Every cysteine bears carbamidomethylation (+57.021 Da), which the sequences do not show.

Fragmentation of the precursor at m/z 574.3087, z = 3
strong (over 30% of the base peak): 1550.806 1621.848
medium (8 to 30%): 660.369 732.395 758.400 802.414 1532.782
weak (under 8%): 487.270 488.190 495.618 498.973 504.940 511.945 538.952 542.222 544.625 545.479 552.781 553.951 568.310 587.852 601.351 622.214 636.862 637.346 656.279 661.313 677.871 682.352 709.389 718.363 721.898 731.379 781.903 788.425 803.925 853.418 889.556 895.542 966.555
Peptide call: VASGSVVLRPVPAHCTA (moderate, 80%)
Precursor neutral mass: 1719.904 Da
Annotation: [(488.190, "y4"), (552.781, "y10-NH3 2+"), (568.310, "precursor-H2O 3+"), (656.279, "y6"), (660.369, "y12 2+"), (732.395, "y14 2+"), (802.414, "y16-H2O 2+"), (966.555, "b10"), (1532.782, "y15-H2O"), (1550.806, "y15"), (1621.848, "y16")]

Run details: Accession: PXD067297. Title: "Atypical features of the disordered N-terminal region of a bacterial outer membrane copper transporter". This sample is of Caulobacter vibrioides NA1000 origin. Sample conditions: strain: NA1000; medium: PYE. Digest: trypsin. Mass spectrometer used: timsTOF Pro.